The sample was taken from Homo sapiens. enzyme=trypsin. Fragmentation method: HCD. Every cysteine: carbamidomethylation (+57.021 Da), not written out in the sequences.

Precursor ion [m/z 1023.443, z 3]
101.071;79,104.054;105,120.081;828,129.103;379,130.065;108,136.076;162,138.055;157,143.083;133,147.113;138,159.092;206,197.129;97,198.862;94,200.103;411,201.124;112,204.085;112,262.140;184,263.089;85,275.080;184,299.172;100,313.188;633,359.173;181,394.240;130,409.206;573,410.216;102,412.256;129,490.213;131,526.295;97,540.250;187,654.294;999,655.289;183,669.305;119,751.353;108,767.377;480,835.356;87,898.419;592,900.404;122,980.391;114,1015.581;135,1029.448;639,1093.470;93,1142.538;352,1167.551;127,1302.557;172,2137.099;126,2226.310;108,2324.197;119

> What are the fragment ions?
654.294 y5
120.081 imm. F
1029.448 y8
313.188 b3
898.419 y7
409.206 y3
767.377 y6
200.103 b2
129.103 y1-H2O
1142.538 y9
159.092 imm. W
540.250 y4
262.140 y2
275.080 int. NC
359.173 int. MIN
1302.557 y10
147.113 y1
490.213 int. MMIN
394.240 b4-H2O
412.256 b4
669.305 b6-NH3
104.054 imm. M
526.295 b5
263.089 int. MM
101.071 a1

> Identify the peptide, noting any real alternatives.
QALVNCNWSSFNDETCLMMINMFDK (near certain)

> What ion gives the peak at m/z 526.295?
m/z 526.295: b5, the first 5 residues (QALVN), charge 1+.

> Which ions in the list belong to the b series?
b2, b3, b4 and b5.

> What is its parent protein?
Peflin (PEF1, Q9UBV8), residues 141 to 165.

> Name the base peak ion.
m/z 654.294, ion y5, the last 5 residues (NMFDK), charge 1+.